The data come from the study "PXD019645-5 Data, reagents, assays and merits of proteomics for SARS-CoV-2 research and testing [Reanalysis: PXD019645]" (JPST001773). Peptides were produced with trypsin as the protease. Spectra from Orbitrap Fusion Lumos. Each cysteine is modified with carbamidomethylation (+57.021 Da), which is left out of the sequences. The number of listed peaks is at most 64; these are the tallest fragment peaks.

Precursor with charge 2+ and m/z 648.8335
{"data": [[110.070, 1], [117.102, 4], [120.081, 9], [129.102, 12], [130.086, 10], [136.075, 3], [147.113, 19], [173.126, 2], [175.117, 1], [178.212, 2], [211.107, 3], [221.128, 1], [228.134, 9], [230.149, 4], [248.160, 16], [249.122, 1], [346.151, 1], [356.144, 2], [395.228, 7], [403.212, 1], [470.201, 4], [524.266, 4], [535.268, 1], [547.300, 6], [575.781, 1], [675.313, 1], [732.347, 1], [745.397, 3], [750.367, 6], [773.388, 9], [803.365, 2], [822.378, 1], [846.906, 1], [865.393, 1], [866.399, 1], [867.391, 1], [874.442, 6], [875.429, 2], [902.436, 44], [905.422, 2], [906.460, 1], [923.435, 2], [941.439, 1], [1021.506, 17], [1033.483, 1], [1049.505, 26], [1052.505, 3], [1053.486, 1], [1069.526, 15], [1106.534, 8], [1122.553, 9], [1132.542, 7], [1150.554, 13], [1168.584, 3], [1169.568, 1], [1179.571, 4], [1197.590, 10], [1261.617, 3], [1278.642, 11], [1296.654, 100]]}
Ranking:
1. VQYRPEEFTK, probability 99%
Mods: none
Formula: C59H89N15O18
Precursor error: +1.1 ppm
Explained intensity: 86%
Cleavages seen: 8 of 9
Neutral mass: 1295.652 Da
Order not shown by the fragments: P5-E6
Ions assigned: 147.113 (y1), 248.160 (y2), 395.228 (y3), 524.266 (y4), 750.367 (y6), 906.460 (y7), 1069.526 (y8), 535.268 (y8 2+), 1197.590 (y9), 228.134 (b2), 547.300 (b4), 773.388 (b6), 902.436 (b7), 1049.505 (b8), 1150.554 (b9), 575.781 (b9 2+), 129.102 (y1-H2O), 130.086 (y1-NH3), 230.149 (y2-H2O), 732.347 (y6-H2O), 1052.505 (y8-NH3), 1179.571 (y9-H2O), 211.107 (b2-NH3), 1132.542 (b9-H2O), 745.397 (a6), 874.442 (a7), 1021.506 (a8), 1122.553 (a9), 1296.654 (p), 221.128 (internal-FT-CO), 249.122 (internal-FT), 356.144 (internal-PEE), 120.081 (immonium F), 136.075 (immonium Y)